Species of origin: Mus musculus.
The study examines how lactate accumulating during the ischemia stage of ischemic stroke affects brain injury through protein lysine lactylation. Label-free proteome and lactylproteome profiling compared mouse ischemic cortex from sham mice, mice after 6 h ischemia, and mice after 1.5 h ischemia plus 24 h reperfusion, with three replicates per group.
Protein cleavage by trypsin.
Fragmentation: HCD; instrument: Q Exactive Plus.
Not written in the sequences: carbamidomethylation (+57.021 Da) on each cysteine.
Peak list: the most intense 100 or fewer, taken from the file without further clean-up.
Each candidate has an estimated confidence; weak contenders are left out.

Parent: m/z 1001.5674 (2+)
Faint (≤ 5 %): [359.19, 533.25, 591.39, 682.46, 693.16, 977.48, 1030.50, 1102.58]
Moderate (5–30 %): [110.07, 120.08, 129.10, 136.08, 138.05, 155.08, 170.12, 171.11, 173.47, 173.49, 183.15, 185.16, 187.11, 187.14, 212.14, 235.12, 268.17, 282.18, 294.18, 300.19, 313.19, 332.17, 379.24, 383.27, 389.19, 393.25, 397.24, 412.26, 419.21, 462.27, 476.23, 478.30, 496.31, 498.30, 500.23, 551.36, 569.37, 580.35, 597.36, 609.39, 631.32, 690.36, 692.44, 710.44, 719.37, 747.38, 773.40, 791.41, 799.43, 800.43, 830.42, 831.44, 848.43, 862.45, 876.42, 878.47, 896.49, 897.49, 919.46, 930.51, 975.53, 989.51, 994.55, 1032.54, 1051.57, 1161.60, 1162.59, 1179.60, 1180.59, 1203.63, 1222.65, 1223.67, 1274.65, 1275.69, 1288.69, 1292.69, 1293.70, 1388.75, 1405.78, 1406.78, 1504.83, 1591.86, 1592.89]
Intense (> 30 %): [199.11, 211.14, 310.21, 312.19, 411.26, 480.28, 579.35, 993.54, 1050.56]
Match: TPLVSVLLEGPPHSGK[+86.0368]TAL (confidence 90%)
Theoretical neutral mass: 2001.1146 Da | Explained intensity: 74% | Bonds covered: 11 of 18 | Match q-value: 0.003 | Protein's organism: Mus musculus | Measured neutral mass: 2001.120 Da | Termini: one end was not made by the enzyme | Residues whose order the peaks leave open: T1-P2, H13-L19
Annotated peaks: 799.43 y7; 896.49 y8; 993.54 y9; 1050.56 y10; 1179.60 y11; 1292.69 y12; 1405.78 y13; 1504.83 y14; 1591.86 y15; 199.11 b2; 312.19 b3; 411.26 b4; 498.30 b5; 597.36 b6; 710.44 b7; 878.47 y8-H2O; 975.53 y9-H2O; 1032.54 y10-H2O; 1161.60 y11-H2O; 1388.75 y13-NH3; 294.18 b3-H2O; 393.25 b4-H2O; 480.28 b5-H2O; 579.35 b6-H2O; 692.44 b7-H2O; 171.11 a2; 383.27 a4; 569.37 a6; 155.08 int(GP); 183.15 int(PL-CO); 187.11 int(VS); 211.14 int(PL); 235.12 int(PH); 282.18 int(LVS-H2O); 300.19 int(LVS); 310.21 int(PLV); 332.17 int(PPH); 359.19 int(SGK[+86.0368]); 389.19 int(GPPH); 397.24 int(PLVS); 419.21 int(PPHS); 476.23 int(PPHSG); 496.31 int(PLVSV); 690.36 int(PPHSGK[+86.0368]); 110.07 Imm-H; 313.19 b3 13C; 412.26 b4 13C; 580.35 b6-H2O 13C; 800.43 y7 13C; 897.49 y8 13C; 994.55 y9 13C; 1051.57 y10 13C; 1180.59 y11 13C; 1293.70 y12 13C; 1406.78 y13 13C